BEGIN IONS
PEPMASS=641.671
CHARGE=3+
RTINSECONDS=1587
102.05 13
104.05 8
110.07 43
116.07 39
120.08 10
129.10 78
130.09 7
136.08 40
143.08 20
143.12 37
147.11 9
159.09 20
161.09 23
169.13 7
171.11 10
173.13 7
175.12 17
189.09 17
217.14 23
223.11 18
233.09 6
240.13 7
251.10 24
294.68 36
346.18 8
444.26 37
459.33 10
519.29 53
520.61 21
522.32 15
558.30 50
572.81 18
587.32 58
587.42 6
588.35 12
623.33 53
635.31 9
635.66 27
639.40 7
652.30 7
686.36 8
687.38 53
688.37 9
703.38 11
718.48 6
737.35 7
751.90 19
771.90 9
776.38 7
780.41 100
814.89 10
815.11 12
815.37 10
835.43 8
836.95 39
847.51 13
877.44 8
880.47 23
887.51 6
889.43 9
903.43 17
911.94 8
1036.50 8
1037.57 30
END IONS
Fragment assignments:
102.05  imm. E
136.08  imm. Y
143.08  int. AA
143.12  int. LG-CO
171.11  int. LG
175.12  y1
223.11  a2
233.09  b2-H2O
251.10  b2
294.68  y5^2
346.18  b3-H2O
444.26  y8^2
520.61  y15^3
558.30  y16^3
572.81  y11^2
587.32  y17^3
588.35  y5
623.33  y12^2
686.36  y6-NH3
687.38  y13^2
751.90  y14^2
771.90  y15-NH3^2
780.41  y15^2
836.95  y16^2
880.47  y17^2
887.51  y8
1036.50  b10
Call: YSLGEKTAADAIDSAVRR
Chance of being right: 0.99
Modified residues: none
Share of listed intensity explained: 56%
Source protein: 3-isopropylmalate dehydrogenase (leuB, B2UQ84)
Residues: 318-335
Precursor neutral mass: 1921.991 Da

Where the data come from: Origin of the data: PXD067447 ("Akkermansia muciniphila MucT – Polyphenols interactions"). Derived from Akkermansia muciniphila ATCC BAA-835. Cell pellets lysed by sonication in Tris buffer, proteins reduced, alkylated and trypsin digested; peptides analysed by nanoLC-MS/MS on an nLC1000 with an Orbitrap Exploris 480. Experimental condition: strain: MucT (ATCC BAA-835); material: cells; medium: basal medium; treatment: vehicle control; time: 21 h. The digest was prepared with trypsin. Note that the data were acquired on Orbitrap Exploris 480 with HCD fragmentation.